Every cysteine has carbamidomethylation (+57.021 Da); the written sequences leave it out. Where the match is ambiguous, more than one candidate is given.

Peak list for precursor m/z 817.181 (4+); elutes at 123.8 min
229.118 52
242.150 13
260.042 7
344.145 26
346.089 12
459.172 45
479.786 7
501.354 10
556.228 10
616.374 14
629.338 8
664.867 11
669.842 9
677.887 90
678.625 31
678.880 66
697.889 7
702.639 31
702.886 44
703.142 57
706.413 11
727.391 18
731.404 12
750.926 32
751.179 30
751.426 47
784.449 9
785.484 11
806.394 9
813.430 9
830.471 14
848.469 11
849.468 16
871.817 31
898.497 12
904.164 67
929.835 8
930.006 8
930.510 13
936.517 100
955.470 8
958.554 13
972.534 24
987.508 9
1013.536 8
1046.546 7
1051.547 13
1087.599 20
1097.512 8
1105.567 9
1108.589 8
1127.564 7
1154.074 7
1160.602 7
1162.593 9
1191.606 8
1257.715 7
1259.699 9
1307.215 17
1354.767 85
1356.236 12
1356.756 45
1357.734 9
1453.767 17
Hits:
- LDDDPPPSTLLKDYQNVPGIEKVDDVVKR | near certain, 99%
PTMs: none; Molecular formula: C144H233N37O49; Matched intensity: 51%; Bond coverage: 19 of 28; Protein: Small ribosomal subunit protein uS15m (MRPS15, P82914); Location: 63-91; Organism: Homo sapiens; Precursor neutral mass: 3264.695 Da; Order not shown by the fragments: L1-D2, P7-L11, N16-V17, G19-I20, V27-R29
Assigned peaks:
b2: 229.118
b3: 344.145
internal DDD: 346.089
b4: 459.172
y8++: 479.786
y4: 501.354
b5: 556.228
y5: 616.374
y12++: 677.887
y6: 731.404
y14++: 784.449
y7: 830.471
y15++: 848.469
y23+++: 871.817
y24+++: 904.164
y16++: 930.006
y16++ isotope: 930.510
y25+++: 936.517
b26+++: 955.470
y8: 958.554
y17++: 987.508
y18++: 1051.547
y9: 1087.599
y11: 1257.715
y23++: 1307.215
y12: 1354.767

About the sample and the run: Organisms in this study: Homo sapiens and Mus musculus. Peptides were produced with trypsin as the protease. Acquisition was done on Q Exactive.